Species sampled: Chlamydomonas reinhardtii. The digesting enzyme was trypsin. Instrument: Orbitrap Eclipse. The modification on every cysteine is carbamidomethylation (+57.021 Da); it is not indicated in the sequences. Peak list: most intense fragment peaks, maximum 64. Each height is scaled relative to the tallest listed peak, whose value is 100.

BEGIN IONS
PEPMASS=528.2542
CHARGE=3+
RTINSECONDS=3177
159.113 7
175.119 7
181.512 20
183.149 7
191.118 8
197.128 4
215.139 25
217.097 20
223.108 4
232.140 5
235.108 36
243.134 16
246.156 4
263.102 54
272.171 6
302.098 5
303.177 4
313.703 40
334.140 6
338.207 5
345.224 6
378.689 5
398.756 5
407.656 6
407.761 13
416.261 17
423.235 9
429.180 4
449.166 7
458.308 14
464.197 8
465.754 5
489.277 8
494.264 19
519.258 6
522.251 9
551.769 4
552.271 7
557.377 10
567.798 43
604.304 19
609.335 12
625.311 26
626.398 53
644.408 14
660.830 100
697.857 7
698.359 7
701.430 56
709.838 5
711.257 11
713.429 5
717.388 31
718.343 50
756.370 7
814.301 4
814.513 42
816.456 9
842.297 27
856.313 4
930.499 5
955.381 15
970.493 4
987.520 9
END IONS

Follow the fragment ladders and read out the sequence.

Precursor m/z 528.2542 at 3+ works out to 1581.741 Da neutral mass.

y ladder as read from the C-terminus, with water plus a proton (19.018) as the base:
y1 175.119: +156.101 = R
y2 232.140: +57.021 = G
y4 489.277: +257.137 = perhaps E + K, or R + T (order unknown)
y5 604.304: +115.027 = D
y6 717.388: +113.084 = L/I
y7 816.456: +99.068 = V
y8 930.499: +114.043 = N
y9 987.520: +57.021 = G
From the last y ion to the whole peptide (MH+): 595.23 = residues left unassigned

In the b series, reading runs from the N-terminus and begins at a proton (1.007):
b2 263.102: +262.095 = perhaps D + F, or M + M (order unknown)
b3 334.140: +71.038 = A
b4 449.166: +115.026 = D

Joining the ladders at b 449.166 and y 987.520: 147.07 = F

Result: {262.095}ADFGNVLD{257.137}GR, incomplete where a mass is shown. Read L as L or I.

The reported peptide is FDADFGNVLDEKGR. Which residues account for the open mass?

The gap of 262.095 is FD, calculated 262.095.
The gap of 257.137 is EK, calculated 257.138.
The peptide's calculated mass is 1581.742 Da.

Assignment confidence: secure, 99%
Fragment assignments: 175.119 y1, 232.140 y2, 489.277 y4, 604.304 y5, 717.388 y6, 816.456 y7, 930.499 y8, 465.754 y8^2, 987.520 y9, 494.264 y9^2, 567.798 y10^2, 625.311 y11^2, 660.830 y12^2, 718.343 y13^2, 263.102 b2, 334.140 b3, 449.166 b4, 970.493 y9-17, 235.108 a2, 522.251 precursor-18^3, 302.098 internal-DAD